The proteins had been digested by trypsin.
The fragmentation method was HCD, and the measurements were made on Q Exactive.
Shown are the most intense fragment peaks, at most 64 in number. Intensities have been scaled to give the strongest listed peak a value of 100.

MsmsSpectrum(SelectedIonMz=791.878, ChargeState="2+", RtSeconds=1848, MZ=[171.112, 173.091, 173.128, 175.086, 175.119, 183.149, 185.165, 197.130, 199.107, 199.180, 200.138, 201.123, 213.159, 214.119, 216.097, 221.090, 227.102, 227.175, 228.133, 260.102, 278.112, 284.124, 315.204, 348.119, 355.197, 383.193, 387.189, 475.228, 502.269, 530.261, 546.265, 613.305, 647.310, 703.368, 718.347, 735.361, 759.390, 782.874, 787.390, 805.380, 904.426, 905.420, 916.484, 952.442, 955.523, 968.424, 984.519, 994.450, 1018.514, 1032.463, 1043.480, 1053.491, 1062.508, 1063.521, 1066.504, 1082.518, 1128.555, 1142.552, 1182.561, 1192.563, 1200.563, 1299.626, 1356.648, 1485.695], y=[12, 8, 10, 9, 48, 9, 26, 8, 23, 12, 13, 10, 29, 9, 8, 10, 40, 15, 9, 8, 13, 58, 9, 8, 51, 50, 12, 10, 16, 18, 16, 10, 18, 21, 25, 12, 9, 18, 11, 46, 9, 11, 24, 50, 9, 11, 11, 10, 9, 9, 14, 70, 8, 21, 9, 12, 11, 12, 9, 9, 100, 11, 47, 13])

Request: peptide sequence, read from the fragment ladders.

With m/z 791.878 and charge 2+, the precursor has a neutral mass of 1581.741 Da.

The y series goes from the C-terminus, and its starting value is water plus a proton (19.018):
y1 175.119: +156.101 = R
y? 475.228: +300.109 = perhaps H + Y, or N + W (order unknown)
y? 546.265: +71.037 = A
y? 647.310: +101.045 = T
y? 718.347: +71.037 = A
y? 805.380: +87.033 = S
y? 952.442: +147.062 = F
y? 1053.491: +101.049 = T
y? 1200.563: +147.072 = F
y? 1299.626: +99.063 = V
y? 1356.648: +57.022 = G
y? 1485.695: +129.047 = E
Last y ion to whole peptide (MH+): 97.05 = P

b ladder, read from the N-terminal end, beginning with a proton (1.007):
b2 227.102: +226.095 = perhaps E + P (order unknown)
b3 284.124: +57.022 = G
b4 383.193: +99.069 = V
b5 530.261: +147.068 = F

These steps get as far as PEGVFTFSATA{300.109}R, leaving the gaps open.

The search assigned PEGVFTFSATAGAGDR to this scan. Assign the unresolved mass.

The gap of 300.109 is GAGD, calculated 300.107.
The peptide's calculated mass is 1581.742 Da.

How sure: confident
Matched peaks:
* 173.09 = AT internal
* 175.12 = y1+
* 199.11 = a2+
* 227.10 = b2+
* 284.12 = b3+
* 355.20 = a4+
* 383.19 = b4+
* 475.23 = y5+
* 502.27 = a5+
* 530.26 = b5+
* 546.27 = y6+
* 647.31 = y7+
* 718.35 = y8+
* 782.87 = precursor-H2O++
* 805.38 = y9+
* 952.44 = y10+
* 1053.49 = y11+
* 1182.56 = y12-H2O+
* 1200.56 = y12+
* 1299.63 = y13+
* 1356.65 = y14+
* 1485.70 = y15+